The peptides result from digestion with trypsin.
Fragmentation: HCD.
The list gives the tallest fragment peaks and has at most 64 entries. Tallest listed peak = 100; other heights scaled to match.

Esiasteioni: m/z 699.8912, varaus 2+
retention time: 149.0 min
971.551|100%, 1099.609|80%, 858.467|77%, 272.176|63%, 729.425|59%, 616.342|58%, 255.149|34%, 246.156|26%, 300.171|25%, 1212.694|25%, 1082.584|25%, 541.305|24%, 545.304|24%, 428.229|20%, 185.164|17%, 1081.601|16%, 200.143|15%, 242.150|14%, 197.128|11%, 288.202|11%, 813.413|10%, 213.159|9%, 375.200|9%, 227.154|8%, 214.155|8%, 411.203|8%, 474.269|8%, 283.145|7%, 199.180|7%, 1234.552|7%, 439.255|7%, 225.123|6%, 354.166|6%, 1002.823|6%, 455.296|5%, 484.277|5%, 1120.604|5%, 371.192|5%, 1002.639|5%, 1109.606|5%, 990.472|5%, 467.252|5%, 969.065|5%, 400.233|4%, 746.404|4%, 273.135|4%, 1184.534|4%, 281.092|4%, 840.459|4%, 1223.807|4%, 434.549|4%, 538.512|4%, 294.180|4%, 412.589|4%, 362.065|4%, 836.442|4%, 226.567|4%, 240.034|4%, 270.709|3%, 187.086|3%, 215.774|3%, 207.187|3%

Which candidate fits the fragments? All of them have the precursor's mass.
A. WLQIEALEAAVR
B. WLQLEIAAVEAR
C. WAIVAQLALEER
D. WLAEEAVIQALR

WLQLEIAAVEAR, candidate B. For the b and y ions, the match counts are 9 for A, 12 for B, 3 for C and 4 for D.

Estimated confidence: confident
What each peak is: 214.155 internal LQ-28; 242.150 internal LQ; 246.156 y(2); 272.176 a(2); 300.171 b(2); 371.192 internal QLE; 375.200 y(3); 400.233 a(3); 411.203 b(3)-17; 428.229 b(3); 474.269 y(4); 484.277 internal LQLE; 545.304 y(5); 616.342 y(6); 729.425 y(7); 840.459 y(8)-18; 858.467 y(8); 971.551 y(9); 1081.601 y(10)-18; 1082.584 y(10)-17; 1099.609 y(10); 1212.694 y(11)